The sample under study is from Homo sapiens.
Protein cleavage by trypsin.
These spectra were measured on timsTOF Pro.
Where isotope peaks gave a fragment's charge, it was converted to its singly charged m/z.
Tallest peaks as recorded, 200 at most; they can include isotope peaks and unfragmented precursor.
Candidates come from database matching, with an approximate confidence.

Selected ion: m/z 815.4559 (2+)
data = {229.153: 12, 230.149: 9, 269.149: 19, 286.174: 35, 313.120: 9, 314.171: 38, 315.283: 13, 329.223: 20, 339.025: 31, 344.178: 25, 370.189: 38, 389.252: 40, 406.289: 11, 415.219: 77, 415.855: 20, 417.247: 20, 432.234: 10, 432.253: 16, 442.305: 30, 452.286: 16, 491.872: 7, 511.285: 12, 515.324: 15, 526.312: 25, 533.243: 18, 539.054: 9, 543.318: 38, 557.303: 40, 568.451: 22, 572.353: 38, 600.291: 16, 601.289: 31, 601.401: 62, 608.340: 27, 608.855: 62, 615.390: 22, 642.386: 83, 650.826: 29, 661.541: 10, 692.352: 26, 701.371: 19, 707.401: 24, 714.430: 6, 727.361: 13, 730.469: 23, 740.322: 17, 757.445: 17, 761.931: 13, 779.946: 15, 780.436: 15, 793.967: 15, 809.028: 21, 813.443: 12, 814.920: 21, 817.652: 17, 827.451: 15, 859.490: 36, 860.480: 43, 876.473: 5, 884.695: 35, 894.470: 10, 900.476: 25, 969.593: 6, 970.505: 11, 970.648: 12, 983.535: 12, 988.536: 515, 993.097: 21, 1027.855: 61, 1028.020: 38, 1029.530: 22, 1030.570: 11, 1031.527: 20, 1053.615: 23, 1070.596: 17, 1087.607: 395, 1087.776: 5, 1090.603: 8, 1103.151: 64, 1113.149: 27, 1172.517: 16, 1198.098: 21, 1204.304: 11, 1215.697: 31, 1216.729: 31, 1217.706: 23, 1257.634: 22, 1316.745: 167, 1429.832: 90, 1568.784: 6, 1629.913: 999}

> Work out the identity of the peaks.
389.252 (y3 +TLR) | 601.401 (y5 +IV) | 859.490 (y7 +EE) | 988.536 (y8 +E) | 1087.607 (y9 +V) | 1215.697 (y10 +K) | 608.340 (y10 2+) | 1316.745 (y11 +T) | 1429.832 (y12 +L) | 779.946 (y13 2+ +E) | 314.171 (b3 +AEL) | 415.219 (b4 +T) | 543.318 (b5 +K) | 642.386 (b6 +V) | 900.476 (b8 +EE) | 1029.530 (b9 +E) | 970.505 (y8-H2O) | 1070.596 (y9-NH3) | 286.174 (a3) | 515.324 (a5) | 1629.913 (prec) | 230.149 (int(TK)) | 442.305 (int(LTKV))

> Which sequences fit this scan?
AELTKVEEEIVTLR
ID confidence: confident

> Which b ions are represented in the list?
b3, b4, b5, b6, b8 and b9.

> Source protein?
Tumor protein D54 (TPD52L2, O43399), residues 51 to 64.

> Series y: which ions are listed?
y3, y5, y7, y8, y9, y10, y11, y12 and y13.

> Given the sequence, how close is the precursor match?
Error -0.8 ppm vs. calculated m/z 815.4565.